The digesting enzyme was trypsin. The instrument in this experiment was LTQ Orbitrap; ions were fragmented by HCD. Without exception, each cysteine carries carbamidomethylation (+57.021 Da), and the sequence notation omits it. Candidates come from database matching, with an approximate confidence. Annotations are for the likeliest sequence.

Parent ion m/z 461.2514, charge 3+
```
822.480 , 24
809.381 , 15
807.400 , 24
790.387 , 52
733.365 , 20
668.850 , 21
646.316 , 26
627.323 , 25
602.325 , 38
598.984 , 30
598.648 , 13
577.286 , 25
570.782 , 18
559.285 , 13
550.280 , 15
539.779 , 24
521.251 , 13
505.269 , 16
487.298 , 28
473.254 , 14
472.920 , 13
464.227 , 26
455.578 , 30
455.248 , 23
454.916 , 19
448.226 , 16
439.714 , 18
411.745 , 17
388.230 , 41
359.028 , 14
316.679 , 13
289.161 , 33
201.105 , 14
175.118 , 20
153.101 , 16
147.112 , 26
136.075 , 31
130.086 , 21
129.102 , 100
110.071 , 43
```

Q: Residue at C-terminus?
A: Arginine (R).

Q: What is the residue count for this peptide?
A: Its length is 13 residues.

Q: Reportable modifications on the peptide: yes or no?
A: None to report.

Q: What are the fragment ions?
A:
m/z 175.118: y1
m/z 289.161: y3
m/z 388.230: y4
m/z 487.298: y5
m/z 602.325: y6
m/z 733.365: y7
m/z 790.387: y8
m/z 464.227: y9 2+
m/z 521.251: y10 2+
m/z 627.323: y12 2+
m/z 448.226: b8 2+
m/z 316.679: b6-NH3 2+
m/z 439.714: b8-NH3 2+
m/z 455.248: precursor-H2O 3+
m/z 455.578: precursor-NH3 3+
m/z 110.071: immonium H

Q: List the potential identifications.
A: KVINHGMDVVGGR
Confidence: 0.99
Also possible: none in contention